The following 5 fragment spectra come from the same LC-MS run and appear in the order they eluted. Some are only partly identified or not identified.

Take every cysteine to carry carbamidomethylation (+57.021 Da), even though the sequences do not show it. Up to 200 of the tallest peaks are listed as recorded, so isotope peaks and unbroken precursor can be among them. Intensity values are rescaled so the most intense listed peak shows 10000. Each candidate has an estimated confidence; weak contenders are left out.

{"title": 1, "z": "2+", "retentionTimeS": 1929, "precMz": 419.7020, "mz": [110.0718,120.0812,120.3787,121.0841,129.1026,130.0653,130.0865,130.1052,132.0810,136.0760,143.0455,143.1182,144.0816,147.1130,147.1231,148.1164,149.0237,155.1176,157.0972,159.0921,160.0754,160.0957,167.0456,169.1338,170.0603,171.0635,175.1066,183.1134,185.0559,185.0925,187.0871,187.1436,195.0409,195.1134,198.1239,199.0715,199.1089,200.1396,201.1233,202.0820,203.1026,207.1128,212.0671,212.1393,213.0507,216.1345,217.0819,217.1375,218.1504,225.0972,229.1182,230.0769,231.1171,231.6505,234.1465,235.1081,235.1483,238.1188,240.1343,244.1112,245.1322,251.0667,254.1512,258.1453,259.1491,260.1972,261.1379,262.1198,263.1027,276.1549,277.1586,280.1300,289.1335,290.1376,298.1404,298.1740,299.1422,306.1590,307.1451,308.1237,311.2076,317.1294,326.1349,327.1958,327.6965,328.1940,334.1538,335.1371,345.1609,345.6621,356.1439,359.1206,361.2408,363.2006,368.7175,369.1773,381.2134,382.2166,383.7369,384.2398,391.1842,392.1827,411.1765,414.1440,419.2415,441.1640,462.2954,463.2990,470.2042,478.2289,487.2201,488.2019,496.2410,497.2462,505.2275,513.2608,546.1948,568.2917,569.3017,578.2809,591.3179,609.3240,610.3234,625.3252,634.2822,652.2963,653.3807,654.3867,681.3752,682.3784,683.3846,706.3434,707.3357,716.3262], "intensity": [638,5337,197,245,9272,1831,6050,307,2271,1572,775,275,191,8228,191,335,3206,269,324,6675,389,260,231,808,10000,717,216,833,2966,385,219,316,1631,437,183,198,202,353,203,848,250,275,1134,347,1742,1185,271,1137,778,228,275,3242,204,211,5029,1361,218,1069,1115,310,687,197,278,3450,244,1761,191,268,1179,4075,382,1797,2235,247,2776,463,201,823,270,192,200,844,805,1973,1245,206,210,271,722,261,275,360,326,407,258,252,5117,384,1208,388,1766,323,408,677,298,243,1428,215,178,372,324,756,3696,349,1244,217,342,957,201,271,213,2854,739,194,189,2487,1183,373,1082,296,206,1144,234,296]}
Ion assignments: 120.0812 (imm(F)), 121.0841 (imm(F) 13C), 129.1026 (y1-H2O), 130.0865 (y1-NH3), 130.1052 (y1-H2O 13C), 147.1130 (y1), 148.1164 (y1 13C), 202.0820 (a2), 212.0671 (b2-H2O), 213.0507 (b2-NH3), 216.1345 (y2-H2O), 230.0769 (b2), 234.1465 (y2), 235.1483 (y2 13C), 326.1349 (b3-NH3), 363.2006 (y3-H2O), 381.2134 (y3), 382.2166 (y3 13C), 441.1640 (b4-NH3), 478.2289 (y4-H2O), 496.2410 (y4), 497.2462 (y4 13C), 591.3179 (y5-H2O), 609.3240 (y5), 610.3234 (y5 13C), 706.3434 (y6-NH3)
Top hit: DNLDFSK (0.90)
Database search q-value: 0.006

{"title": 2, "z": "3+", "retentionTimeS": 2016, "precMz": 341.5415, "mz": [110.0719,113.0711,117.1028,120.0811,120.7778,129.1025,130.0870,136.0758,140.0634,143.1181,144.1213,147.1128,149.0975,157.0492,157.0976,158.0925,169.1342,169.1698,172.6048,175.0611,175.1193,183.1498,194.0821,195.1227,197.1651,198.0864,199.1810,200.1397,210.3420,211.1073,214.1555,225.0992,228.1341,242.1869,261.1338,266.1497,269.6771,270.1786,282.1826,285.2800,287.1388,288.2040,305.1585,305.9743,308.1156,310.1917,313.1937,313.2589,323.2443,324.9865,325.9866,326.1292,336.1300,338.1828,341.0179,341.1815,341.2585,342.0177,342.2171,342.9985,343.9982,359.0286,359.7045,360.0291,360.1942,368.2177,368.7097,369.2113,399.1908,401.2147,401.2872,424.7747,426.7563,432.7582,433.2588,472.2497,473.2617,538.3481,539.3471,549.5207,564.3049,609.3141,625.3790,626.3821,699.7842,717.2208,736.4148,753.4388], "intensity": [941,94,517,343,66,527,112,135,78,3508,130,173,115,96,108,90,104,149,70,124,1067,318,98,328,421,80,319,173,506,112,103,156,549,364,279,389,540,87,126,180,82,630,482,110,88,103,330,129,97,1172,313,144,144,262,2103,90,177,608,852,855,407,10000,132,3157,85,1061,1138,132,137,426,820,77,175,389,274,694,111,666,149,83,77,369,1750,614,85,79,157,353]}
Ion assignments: no assignments
Top hit: unidentified

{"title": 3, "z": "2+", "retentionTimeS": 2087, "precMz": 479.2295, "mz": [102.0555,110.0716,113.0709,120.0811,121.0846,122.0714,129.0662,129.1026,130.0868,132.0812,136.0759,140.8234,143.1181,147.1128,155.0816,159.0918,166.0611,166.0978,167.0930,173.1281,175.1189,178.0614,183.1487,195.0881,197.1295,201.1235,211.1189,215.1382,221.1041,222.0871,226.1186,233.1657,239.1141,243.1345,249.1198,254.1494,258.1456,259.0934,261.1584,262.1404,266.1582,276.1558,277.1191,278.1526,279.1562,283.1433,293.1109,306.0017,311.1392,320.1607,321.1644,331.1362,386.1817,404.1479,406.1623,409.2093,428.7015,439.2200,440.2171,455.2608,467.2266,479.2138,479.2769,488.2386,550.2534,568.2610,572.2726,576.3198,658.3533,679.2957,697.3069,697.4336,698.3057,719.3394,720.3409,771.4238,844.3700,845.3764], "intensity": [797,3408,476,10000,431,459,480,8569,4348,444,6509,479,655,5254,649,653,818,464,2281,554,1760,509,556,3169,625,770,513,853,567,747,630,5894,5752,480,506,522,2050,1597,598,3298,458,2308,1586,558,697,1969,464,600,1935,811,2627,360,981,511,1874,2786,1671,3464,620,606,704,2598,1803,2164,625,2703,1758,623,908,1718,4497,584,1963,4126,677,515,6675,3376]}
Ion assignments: 110.0716 (imm(H)), 120.0811 (imm(F)), 121.0846 (imm(F) 13C), 129.1026 (y1-H2O), 130.0868 (y1-NH3), 136.0759 (imm(Y)), 147.1128 (y1), 211.1189 (a2), 221.1041 (b2-H2O), 239.1141 (b2), 262.1404 (y2), 386.1817 (b3), 409.2093 (y3), 428.7015 (y6²⁺), 572.2726 (y4), 719.3394 (y5), 720.3409 (y5 13C)
Top hit: THFYFDK (0.90)
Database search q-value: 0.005
Apparently also in the isolation window: IFEEYEK (2+, m/z 479.23): 261.1584 (b2), 276.1558 (y2), 439.2200 (y3), 568.2610 (y4), 697.3069 (y5), 844.3700 (y6)

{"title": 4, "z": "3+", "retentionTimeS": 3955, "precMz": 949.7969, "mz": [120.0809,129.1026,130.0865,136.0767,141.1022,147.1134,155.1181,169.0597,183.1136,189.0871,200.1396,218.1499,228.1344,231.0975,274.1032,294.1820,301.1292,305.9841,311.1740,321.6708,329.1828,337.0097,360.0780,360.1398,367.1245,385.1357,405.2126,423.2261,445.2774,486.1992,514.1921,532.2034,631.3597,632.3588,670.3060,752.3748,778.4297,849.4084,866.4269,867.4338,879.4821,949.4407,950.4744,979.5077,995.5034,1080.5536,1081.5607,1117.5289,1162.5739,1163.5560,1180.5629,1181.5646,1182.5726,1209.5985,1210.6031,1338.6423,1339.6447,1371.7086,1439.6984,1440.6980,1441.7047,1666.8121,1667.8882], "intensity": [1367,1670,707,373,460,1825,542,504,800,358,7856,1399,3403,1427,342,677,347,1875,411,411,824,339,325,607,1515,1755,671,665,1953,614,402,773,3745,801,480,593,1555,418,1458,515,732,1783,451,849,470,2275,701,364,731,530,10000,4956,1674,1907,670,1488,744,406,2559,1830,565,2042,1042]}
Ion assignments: no assignments
Top hit: no peptide assigned

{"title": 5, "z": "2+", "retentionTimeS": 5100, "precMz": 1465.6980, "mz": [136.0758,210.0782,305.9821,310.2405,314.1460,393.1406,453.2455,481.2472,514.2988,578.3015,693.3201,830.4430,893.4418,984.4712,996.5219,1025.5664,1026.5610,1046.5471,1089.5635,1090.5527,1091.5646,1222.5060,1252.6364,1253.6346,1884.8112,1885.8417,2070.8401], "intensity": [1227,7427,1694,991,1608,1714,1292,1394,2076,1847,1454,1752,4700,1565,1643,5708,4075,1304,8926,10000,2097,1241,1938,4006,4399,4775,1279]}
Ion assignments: no assignments
Top hit: none found

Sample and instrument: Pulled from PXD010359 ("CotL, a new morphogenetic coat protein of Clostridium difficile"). Organism: Clostridioides difficile 630. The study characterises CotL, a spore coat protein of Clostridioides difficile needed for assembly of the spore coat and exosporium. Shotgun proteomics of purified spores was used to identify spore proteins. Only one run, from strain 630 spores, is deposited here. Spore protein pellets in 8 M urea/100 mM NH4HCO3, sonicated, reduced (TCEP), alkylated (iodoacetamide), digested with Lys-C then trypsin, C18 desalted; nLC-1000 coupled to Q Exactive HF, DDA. Sample conditions: strain: 630; material: spores; extract: total spore proteins, urea 8 M. Cleavage enzyme: trypsin. The peptide ions were fragmented by HCD; the mass spectrometer was Q Exactive HF.